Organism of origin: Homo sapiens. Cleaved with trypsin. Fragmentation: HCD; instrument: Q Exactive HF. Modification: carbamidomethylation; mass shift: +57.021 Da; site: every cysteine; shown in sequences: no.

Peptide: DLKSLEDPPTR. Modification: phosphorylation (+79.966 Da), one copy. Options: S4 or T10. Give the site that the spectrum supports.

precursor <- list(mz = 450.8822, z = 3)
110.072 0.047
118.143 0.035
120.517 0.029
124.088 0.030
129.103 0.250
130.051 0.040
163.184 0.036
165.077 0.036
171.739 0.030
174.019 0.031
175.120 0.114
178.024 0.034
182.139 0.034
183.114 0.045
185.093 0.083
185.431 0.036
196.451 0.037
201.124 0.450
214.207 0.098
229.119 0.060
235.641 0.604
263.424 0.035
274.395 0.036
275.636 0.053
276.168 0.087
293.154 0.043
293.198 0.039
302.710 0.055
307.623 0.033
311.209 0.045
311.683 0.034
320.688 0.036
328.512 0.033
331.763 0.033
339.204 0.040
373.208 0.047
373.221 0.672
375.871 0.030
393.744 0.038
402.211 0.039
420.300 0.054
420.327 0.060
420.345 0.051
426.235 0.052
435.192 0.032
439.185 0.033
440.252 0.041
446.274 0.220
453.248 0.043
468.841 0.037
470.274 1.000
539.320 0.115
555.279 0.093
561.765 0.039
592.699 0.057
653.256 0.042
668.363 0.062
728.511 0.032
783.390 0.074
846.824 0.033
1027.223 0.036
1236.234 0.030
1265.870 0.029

y_4(2+) at 235.641, y_3 at 373.221 and y_4 at 470.274 can be matched with the modification on S4, but not with it on T10. The modification lies on S4, hence DLKS(+79.97)LEDPPTR.

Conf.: high
Assigned peaks:
- 175.120: y_1
- 201.124: a_2
- 229.119: b_2
- 235.641: y_4(2+)
- 276.168: y_2
- 293.154: y_5(2+)
- 339.204: b_3-H2O
- 373.221: y_3
- 426.235: b_4-H3PO4
- 439.185: EDPP internal
- 453.248: y_4-NH3
- 470.274: y_4
- 539.320: b_5-H3PO4
- 561.765: y_9(2+)
- 668.363: b_6-H3PO4
- 783.390: b_7-H3PO4